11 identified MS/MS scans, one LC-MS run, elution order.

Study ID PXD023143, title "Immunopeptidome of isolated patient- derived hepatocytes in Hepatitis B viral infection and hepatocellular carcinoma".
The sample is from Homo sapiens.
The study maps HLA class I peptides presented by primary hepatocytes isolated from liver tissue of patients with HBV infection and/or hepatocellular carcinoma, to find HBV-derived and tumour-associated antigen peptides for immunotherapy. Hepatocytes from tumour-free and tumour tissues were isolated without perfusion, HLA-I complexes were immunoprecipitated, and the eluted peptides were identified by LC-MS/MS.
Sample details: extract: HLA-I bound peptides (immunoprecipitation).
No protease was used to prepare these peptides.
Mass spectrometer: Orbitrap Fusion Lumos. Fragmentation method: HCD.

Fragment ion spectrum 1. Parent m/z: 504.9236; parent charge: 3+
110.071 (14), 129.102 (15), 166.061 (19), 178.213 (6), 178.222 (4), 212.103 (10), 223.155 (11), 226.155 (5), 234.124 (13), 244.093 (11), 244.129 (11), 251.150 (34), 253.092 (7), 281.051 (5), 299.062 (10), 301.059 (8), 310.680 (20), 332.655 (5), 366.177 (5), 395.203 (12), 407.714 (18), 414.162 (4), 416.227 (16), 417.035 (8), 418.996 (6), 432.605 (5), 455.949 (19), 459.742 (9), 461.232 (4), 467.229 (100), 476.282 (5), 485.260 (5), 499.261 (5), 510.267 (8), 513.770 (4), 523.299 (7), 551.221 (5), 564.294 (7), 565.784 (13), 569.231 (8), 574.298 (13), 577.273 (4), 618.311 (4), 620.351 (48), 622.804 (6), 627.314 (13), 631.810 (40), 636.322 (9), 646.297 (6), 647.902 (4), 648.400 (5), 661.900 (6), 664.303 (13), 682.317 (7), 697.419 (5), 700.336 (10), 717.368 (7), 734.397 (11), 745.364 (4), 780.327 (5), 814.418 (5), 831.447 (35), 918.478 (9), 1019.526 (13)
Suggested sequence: IHDQTSPNPKYRG (secure, 99%)
Chemical formula: C65H101N21O21
Source protein: Tricarboxylate transport protein, mitochondrial (SLC25A1, P53007)
Peak labels: 110.071 immonium H; 212.103 int(PN); 223.155 a2; 226.155 int(PK); 244.093 int(DQ); 251.150 b2; 253.092 int(HD); 310.680 y5²⁺; 332.655 b6-H2O²⁺; 366.177 b3; 395.203 y3; 407.714 y7-NH3²⁺; 416.227 y7²⁺; 459.742 y8²⁺; 467.229 y12³⁺; 510.267 y9²⁺; 523.299 y4; 565.784 y10-NH3²⁺; 574.298 y10²⁺; 577.273 b5-H2O; 620.351 y5; 622.804 y11-H2O²⁺; 631.810 y11²⁺; 664.303 b6-H2O; 682.317 b6; 700.336 y12²⁺; 717.368 y6-NH3; 734.397 y6; 814.418 y7-NH3; 831.447 y7; 918.478 y8; 1019.526 y9

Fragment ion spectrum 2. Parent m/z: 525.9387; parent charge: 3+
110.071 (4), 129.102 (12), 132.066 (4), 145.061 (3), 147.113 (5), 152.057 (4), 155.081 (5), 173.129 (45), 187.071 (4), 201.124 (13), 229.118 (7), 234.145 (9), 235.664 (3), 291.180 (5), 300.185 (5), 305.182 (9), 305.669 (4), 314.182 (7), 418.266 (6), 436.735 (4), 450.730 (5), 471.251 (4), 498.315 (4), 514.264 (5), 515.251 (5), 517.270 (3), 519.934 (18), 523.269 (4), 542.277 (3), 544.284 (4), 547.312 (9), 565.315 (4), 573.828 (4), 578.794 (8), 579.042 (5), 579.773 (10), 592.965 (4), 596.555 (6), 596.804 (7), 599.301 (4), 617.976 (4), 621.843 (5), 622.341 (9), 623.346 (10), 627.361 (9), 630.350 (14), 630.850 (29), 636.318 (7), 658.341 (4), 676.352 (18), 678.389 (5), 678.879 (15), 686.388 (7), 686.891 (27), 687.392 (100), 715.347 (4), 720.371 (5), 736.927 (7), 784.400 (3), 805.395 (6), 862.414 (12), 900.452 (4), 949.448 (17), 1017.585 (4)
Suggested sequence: KRNVESGEEELASK (secure, 99%)
Chemical formula: C64H110N20O26
Source protein: Serine/threonine-protein phosphatase PGAM5, mitochondrial (PGAM5, Q96HS1)
Peak labels: 129.102 y1-H2O; 147.113 y1; 201.124 y4-NH3²⁺; 234.145 y2; 305.182 y3; 305.669 b5-NH3²⁺; 314.182 b5²⁺; 418.266 y4; 450.730 b8²⁺; 498.315 b4; 515.251 b9²⁺; 519.934 prec-H2O³⁺; 547.312 y5; 579.773 b10²⁺; 627.361 b5; 636.318 b11²⁺; 658.341 y6-H2O; 676.352 y6; 715.347 b13²⁺; 805.395 y7; 862.414 y8; 900.452 b8; 949.448 y9

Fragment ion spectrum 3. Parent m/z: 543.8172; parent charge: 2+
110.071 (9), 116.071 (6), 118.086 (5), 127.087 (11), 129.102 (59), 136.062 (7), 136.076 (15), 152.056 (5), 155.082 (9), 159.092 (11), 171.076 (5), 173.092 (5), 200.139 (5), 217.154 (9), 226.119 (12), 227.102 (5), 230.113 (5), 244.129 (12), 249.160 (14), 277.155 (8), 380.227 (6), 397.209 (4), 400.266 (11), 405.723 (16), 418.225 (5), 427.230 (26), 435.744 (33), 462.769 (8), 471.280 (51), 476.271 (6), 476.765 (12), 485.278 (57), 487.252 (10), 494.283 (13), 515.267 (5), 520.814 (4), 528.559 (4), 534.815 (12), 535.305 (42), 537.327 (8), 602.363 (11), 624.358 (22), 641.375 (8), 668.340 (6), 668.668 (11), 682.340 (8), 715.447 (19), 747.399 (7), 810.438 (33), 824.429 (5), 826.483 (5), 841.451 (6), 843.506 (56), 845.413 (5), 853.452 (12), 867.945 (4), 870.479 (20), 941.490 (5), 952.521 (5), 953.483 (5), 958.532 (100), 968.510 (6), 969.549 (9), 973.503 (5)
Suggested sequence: KDQLRTQVV (secure, 99%)
Chemical formula: C46H83N15O15
Source protein: Optineurin (OPTN, Q96CV9)
Peak labels: 118.086 y1; 217.154 y2; 226.119 b2-H2O; 227.102 b2-NH3; 230.113 int(TQ); 244.129 b2; 427.230 b7-NH3²⁺; 435.744 b7²⁺; 476.271 b8-H2O²⁺; 476.765 b8-NH3²⁺; 534.815 prec-H2O²⁺; 535.305 prec-NH3²⁺; 602.363 y5; 641.375 b5; 715.447 y6; 826.483 y7-NH3; 843.506 y7; 853.452 b7-NH3; 870.479 b7; 952.521 b8-NH3; 958.532 y8; 969.549 b8

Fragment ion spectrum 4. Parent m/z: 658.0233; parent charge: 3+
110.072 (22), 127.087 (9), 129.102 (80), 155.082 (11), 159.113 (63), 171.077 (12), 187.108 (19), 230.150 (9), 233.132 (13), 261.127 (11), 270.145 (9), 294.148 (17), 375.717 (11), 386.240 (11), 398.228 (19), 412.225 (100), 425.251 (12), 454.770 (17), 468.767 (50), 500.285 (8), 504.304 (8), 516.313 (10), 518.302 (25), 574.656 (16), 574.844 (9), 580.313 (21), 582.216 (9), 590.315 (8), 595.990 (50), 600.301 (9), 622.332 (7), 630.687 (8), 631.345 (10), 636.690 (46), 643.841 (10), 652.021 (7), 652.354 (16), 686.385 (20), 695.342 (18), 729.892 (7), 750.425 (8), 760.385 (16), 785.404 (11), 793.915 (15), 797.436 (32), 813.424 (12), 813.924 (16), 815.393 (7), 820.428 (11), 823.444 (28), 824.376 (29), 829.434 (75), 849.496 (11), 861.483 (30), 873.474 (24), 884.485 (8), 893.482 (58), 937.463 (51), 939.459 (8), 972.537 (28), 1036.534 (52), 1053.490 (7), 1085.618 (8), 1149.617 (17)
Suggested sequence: SVKAQTAHIVLEDGTKM[+15.9949]K (secure, 99%)
Chemical formula: C84H146N24O28S
Source protein: Carbamoyl-phosphate synthase [ammonia], mitochondrial (CPS1, P31327)
Peak labels: 110.072 immonium H; 129.102 y1-H2O; 159.113 a2; 187.108 b2; 230.150 y2-CH4SO; 294.148 y2; 386.240 b4; 412.225 b8²⁺; 468.767 b9²⁺; 516.313 y5-CH4SO; 518.302 b10²⁺; 574.844 b11²⁺; 580.313 y5; 595.990 y16³⁺; 631.345 y6-CH4SO; 636.690 prec-CH4SO³⁺; 643.841 y11²⁺; 652.021 prec-H2O³⁺; 652.354 prec-NH3³⁺; 686.385 b7; 695.342 y6; 729.892 y13²⁺; 760.385 y7-CH4SO; 785.404 y14-NH3²⁺; 793.915 y14²⁺; 797.436 y15-CH4SO²⁺; 820.428 y15-H2O²⁺; 823.444 b8; 824.376 y7; 829.434 y15²⁺; 861.483 y16-CH4SO²⁺; 873.474 y8-CH4SO; 884.485 y16-H2O²⁺; 893.482 y16²⁺; 937.463 y8; 972.537 y9-CH4SO; 1036.534 y9; 1085.618 y10-CH4SO; 1149.617 y10

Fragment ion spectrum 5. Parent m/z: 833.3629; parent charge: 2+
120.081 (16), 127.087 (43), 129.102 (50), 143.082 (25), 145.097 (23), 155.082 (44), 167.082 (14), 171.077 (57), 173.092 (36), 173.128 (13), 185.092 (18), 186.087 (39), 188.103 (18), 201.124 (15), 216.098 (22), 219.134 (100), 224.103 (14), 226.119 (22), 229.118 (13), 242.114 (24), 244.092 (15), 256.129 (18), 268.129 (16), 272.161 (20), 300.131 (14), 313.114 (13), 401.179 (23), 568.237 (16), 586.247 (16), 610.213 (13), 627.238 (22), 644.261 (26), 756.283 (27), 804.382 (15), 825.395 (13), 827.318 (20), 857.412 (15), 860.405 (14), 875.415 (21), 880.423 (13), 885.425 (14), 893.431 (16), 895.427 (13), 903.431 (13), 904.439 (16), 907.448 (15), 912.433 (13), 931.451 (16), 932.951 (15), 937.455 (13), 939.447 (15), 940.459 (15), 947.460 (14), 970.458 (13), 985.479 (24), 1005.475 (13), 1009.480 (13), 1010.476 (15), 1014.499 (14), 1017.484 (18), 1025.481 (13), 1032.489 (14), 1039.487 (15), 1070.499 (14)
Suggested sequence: ANNTNEEAGDGTTTATV (probable, 90%)
Chemical formula: C64H104N20O32
Source protein: 60 kDa heat shock protein, mitochondrial (HSPD1, P10809)
Peak labels: 186.087 b2; 201.124 y2-H2O; 219.134 y2; 244.092 int(AGD); 272.161 y3-H2O; 300.131 b3; 401.179 b4; 627.238 b6-NH3; 644.261 b6; 756.283 b7-NH3; 827.318 b8-NH3; 875.415 y10-H2O; 893.431 y10

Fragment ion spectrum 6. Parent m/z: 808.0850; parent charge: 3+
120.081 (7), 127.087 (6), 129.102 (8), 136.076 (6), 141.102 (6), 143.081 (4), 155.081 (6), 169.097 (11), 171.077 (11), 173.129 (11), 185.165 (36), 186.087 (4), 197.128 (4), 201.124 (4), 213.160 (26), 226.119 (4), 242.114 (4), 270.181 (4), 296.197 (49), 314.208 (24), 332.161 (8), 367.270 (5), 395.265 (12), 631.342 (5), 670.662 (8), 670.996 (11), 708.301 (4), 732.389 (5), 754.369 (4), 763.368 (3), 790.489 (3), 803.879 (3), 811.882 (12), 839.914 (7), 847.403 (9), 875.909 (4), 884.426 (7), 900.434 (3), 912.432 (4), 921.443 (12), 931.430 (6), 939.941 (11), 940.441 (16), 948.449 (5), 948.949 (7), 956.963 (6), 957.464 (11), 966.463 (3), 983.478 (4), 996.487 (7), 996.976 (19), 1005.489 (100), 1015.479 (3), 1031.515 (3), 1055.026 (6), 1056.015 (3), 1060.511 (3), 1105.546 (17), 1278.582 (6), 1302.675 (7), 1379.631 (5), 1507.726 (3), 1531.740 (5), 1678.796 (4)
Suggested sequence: VITVPAYFNDSQRQATKDAGQI (probable, 90%)
Chemical formula: C106H168N30O35
Source protein: Stress-70 protein, mitochondrial (HSPA9, P38646)
Peak labels: 120.081 immonium F; 136.076 immonium Y; 141.102 int(PA-CO); 169.097 int(PA); 173.129 int(TV-CO); 185.165 a2; 186.087 int(GQ); 197.128 int(VP); 201.124 int(TV); 213.160 b2; 296.197 b3-H2O; 314.208 b3; 332.161 int(PAY); 395.265 b4-H2O; 631.342 y6; 708.301 int(PAYFND); 732.389 y7; 839.914 y15²⁺; 912.432 y16-H2O²⁺; 921.443 y16²⁺; 948.449 y17-NH3²⁺; 948.949 y17-NH3²⁺ iso1; 956.963 y17²⁺; 957.464 y17²⁺ iso1; 996.487 y18-H2O²⁺; 996.976 y18-NH3²⁺; 1005.489 y18²⁺; 1055.026 y19²⁺; 1105.546 y20²⁺; 1302.675 y12; 1531.740 y14

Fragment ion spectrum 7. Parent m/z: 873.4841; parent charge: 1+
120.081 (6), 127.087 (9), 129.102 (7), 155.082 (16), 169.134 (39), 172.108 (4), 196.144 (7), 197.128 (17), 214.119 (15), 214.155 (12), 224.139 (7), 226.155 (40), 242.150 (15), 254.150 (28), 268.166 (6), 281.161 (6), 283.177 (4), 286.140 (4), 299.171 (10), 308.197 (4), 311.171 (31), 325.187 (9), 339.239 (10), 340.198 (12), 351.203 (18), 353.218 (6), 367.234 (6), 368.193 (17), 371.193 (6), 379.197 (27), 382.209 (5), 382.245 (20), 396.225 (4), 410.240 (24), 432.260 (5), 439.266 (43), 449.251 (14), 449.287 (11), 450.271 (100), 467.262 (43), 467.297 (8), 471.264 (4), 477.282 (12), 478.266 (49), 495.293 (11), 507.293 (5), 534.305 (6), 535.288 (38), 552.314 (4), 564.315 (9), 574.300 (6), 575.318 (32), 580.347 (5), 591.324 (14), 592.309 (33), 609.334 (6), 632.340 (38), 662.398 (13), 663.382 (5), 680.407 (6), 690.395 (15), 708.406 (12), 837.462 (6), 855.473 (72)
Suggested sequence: QLGPVGGVF (secure, 99%)
Chemical formula: C41H64N10O11
Source protein: Fatty acid synthase (FASN, P49327)
Peak labels: 120.081 immonium F; 214.119 int(VGG); 214.155 a2; 242.150 b2; 254.150 int(GPV); 268.166 int(LGP); 299.171 b3; 311.171 int(GPVG); 367.234 int(LGPV); 379.197 y4; 396.225 b4; 410.240 int(PVGGV); 467.297 a5; 477.282 b5-H2O; 478.266 y5; 495.293 b5; 534.305 b6-H2O; 535.288 b6-NH3; 552.314 b6; 575.318 y6; 591.324 b7-H2O; 592.309 b7-NH3; 609.334 b7; 632.340 y7; 680.407 a8; 690.395 b8-H2O; 708.406 b8; 855.473 prec-H2O

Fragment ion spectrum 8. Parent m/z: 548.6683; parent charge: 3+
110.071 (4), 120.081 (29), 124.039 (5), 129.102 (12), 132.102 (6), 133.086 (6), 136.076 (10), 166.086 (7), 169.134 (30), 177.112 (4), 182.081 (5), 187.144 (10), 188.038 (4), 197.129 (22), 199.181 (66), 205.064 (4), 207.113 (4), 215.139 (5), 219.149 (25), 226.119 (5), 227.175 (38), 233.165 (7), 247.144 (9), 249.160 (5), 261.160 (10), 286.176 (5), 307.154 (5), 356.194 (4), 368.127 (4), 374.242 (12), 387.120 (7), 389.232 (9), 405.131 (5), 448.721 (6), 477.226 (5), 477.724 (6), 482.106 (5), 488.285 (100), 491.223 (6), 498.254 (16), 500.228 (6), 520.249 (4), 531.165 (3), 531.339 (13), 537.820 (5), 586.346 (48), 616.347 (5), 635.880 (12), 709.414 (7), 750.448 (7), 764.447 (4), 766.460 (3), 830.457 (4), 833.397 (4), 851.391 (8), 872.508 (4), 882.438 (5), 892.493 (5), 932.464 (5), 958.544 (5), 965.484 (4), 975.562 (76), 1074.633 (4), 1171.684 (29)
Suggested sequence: IIFVPVPQLKSFQK (probable, 90%)
Chemical formula: C81H130N18O18
Source protein: Small ribosomal subunit protein eS7 (RPS7, P62081)
Peak labels: 120.081 immonium F; 129.102 y1-H2O; 169.134 int(VP-CO); 197.129 int(VP); 199.181 a2; 219.149 int(FV-CO); 226.119 int(PQ); 227.175 b2; 233.165 int(IF-CO); 247.144 int(FV); 261.160 int(IF); 374.242 b3; 488.285 y8²⁺; 537.820 y9²⁺; 586.346 y10²⁺; 635.880 y11²⁺; 709.414 y12²⁺; 750.448 y6; 958.544 y8-NH3; 975.562 y8; 1074.633 y9; 1171.684 y10

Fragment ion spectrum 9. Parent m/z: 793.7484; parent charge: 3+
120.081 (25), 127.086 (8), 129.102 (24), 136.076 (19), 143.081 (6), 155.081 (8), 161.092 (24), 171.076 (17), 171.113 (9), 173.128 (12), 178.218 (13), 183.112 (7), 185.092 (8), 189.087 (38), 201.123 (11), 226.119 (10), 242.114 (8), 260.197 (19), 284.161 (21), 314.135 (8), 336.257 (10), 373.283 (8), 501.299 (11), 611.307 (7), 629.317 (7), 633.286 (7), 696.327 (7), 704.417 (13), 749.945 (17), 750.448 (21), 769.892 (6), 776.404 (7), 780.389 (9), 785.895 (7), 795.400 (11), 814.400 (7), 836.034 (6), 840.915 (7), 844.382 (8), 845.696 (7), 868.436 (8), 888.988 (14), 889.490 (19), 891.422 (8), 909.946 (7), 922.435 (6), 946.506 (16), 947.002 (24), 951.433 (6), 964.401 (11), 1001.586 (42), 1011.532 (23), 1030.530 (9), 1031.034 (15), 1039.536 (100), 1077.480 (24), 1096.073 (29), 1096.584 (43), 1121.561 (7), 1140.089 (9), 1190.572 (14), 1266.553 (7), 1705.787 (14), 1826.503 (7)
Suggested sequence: TSIGEDYDERVLPSITTEILK (secure, 99%)
Chemical formula: C104H171N25O38
Source protein: Prohibitin 1 (PHB1, P35232)
Peak labels: 129.102 y1-H2O; 136.076 immonium Y; 161.092 a2; 171.076 b2-H2O; 171.113 int(IG); 173.128 int(SI-CO); 183.112 int(SI-H2O); 185.092 int(PS); 189.087 b2; 201.123 int(SI); 260.197 y2; 284.161 b3-H2O; 373.283 y3; 501.299 y9²⁺; 629.317 int(PSITTE); 633.286 b11²⁺; 704.417 y6; 749.945 y13²⁺; 750.448 y13²⁺ iso1; 888.988 y15²⁺; 889.490 y15²⁺ iso1; 946.506 y16²⁺; 947.002 y16²⁺ iso1; 1001.586 y9; 1030.530 y18-H2O²⁺; 1031.034 y18-H2O²⁺ iso1; 1039.536 y18²⁺; 1096.073 y19²⁺; 1096.584 y19²⁺ iso1

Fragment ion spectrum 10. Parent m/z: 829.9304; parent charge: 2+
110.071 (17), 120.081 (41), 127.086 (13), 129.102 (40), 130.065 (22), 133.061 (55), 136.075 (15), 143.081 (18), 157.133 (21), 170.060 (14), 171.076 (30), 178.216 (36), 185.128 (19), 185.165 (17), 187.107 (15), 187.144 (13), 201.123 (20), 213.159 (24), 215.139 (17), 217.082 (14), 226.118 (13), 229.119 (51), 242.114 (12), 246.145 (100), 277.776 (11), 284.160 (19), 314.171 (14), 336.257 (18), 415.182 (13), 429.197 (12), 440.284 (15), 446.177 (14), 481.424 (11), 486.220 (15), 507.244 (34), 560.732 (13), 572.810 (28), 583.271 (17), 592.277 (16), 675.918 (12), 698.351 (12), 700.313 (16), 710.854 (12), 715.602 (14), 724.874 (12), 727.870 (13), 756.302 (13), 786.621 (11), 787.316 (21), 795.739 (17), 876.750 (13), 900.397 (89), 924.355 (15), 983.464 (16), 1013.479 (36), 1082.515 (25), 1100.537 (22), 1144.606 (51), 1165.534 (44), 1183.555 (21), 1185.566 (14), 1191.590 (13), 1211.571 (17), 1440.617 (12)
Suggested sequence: IAEDVDGEALSTLVLN (secure, 99%)
Chemical formula: C71H119N17O28
Source protein: 60 kDa heat shock protein, mitochondrial (HSPD1, P10809)
Peak labels: 133.061 y1; 157.133 a2; 185.128 b2; 229.119 y2-NH3; 246.145 y2; 314.171 b3; 415.182 int(AEDV); 429.197 b4; 440.284 y4-H2O; 700.313 b7; 900.397 b9; 1013.479 b10; 1183.555 b12-H2O

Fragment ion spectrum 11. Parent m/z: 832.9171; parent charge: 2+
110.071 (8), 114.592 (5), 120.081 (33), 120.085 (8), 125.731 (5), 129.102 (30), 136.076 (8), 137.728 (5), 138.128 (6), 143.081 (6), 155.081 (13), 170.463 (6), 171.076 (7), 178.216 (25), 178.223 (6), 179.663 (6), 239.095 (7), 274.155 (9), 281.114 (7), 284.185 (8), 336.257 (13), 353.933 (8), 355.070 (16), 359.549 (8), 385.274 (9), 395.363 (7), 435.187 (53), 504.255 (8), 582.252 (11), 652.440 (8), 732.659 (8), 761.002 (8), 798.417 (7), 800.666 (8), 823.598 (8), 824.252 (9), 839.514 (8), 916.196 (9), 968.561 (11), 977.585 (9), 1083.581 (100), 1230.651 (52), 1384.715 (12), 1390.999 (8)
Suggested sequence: [+42.0106]-AQVLRGTVTDFPGFD (probable, 90%)
Chemical formula: C75H113N19O24
Source protein: Annexin A5 (ANXA5, P08758)
Peak labels: 120.081 immonium F; 155.081 int(PG); 281.114 y2; 435.187 y4; 582.252 y5; 968.561 b9; 1083.581 b10; 1230.651 b11; 1384.715 b13